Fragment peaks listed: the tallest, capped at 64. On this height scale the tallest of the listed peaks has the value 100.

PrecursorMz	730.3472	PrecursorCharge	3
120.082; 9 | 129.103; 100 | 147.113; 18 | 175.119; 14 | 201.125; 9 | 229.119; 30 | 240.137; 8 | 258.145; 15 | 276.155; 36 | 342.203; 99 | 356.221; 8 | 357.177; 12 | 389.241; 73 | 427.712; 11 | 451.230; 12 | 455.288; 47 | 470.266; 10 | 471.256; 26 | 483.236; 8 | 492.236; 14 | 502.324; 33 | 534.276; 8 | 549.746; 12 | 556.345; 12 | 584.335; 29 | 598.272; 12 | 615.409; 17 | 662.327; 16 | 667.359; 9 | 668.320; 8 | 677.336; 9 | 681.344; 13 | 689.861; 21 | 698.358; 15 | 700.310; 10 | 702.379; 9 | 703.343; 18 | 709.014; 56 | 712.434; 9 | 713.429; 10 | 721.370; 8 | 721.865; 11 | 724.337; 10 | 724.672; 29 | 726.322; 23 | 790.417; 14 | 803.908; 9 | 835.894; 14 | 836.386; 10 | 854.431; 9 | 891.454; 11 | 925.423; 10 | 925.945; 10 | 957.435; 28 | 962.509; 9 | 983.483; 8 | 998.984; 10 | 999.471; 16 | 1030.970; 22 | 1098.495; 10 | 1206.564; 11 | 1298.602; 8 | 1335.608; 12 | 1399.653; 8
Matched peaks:
175.119,y1 +R
451.230,y3 +FE
598.272,y4 +M(ox)
726.322,y5 +Q
854.431,y6 +K
427.712,y6 2+
492.236,y7 2+ +E
1098.495,y8 +D
549.746,y8 2+
700.310,y11 2+ +TAE
835.894,y14 2+ +GTL
957.435,y16 2+ +NE
1030.970,y17 2+ +F
677.336,b6
790.417,b7 +L
891.454,b8 +T
962.509,b9 +A
1206.564,b11 +ED
1335.608,b12 +E
668.320,b12 2+
662.327,y5-CH4SO
483.236,y7-H2O 2+
709.014,p-CH4SO 3+
724.337,p-H2O 3+
724.672,p-NH3 3+
120.082,immonium F
Suggested sequence: KFNEGTLTAEDEKQM(ox)FER
Est. probability: 99%
Mods: oxidation on M15 | Calculated monoisotopic mass: 2188.0106 Da | Precursor mass error: +4.2 ppm | Explained intensity: 33% | Backbone bonds with an ion: 14 of 17 | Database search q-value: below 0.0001 | Source protein: Formylmethanofuran dehydrogenase subunit E related protein (MMP0965, Q6LYM5) | Residues: 107-124

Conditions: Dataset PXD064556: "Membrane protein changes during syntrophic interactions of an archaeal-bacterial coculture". Species in the dataset: Nitratidesulfovibrio vulgaris str. Hildenborough and Methanococcus maripaludis S2. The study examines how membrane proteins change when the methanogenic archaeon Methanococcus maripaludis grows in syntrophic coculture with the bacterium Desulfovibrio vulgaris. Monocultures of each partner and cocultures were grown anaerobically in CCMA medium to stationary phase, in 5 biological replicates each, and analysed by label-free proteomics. Sample conditions: treatment: monoculture; material: whole cells; medium: CCMA medium, anaerobic, 37 °C; time: stationary phase. Peptides were generated by digestion with trypsin. MS2 spectra: HCD, acquired on Orbitrap Exploris 480.